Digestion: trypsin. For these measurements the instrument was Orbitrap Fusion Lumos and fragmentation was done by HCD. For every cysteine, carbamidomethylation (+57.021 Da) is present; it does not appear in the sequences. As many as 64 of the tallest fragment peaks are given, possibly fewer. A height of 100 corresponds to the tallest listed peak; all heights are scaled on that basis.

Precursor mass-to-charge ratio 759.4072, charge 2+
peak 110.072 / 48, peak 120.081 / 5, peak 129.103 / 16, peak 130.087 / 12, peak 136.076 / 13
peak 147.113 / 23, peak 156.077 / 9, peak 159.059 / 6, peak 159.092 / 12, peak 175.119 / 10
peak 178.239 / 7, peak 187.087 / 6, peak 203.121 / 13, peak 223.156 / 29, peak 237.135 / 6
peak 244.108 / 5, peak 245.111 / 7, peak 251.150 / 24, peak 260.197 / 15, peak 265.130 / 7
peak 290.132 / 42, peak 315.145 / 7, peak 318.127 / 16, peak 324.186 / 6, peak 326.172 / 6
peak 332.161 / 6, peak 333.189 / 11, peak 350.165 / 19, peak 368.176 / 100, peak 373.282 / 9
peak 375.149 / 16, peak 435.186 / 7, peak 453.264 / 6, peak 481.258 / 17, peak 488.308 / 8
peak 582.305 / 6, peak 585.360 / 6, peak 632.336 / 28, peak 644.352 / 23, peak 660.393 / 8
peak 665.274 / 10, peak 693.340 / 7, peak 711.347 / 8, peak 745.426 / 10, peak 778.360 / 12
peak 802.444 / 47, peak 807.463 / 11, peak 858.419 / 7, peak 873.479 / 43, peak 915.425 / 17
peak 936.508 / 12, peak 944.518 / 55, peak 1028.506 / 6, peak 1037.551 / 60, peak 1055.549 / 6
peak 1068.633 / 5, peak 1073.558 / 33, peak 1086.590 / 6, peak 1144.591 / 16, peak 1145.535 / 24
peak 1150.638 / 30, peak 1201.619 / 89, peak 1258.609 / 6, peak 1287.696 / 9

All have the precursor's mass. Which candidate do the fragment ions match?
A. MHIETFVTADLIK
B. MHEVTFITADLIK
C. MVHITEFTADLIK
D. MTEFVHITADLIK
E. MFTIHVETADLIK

Answer: C

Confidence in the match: 0.99
Peak assignments: y1 = 147.113, y2 = 260.197, y3 = 373.282, y4 = 488.308, y6 = 660.393, y7 = 807.463, y8 = 936.508, y9 = 1037.551, y10 = 1150.638, y11 = 1287.696, y11++ = 644.352, b3 = 368.176, b4 = 481.258, b5 = 582.305, b6 = 711.347, b7 = 858.419, b10 = 1145.535, b11 = 1258.609, y1-H2O = 129.103, y1-NH3 = 130.087, b3-H2O = 350.165, b6-H2O = 693.340, a2 = 203.121, a4 = 453.264, int HI-CO = 223.156, int VH = 237.135, int HI = 251.150, int FTAD = 435.186, Imm-H = 110.072, Imm-F = 120.081
Likely interfering peptide: MWGAEAAGLGLETGR [z=2] - y1 = 175.119, b2 = 318.127, y3 = 333.189, b3 = 375.149, y6 = 632.336, y7 = 745.426, y8 = 802.444, y9 = 873.479, y10 = 944.518, y11 = 1073.558, y12 = 1144.591, y13 = 1201.619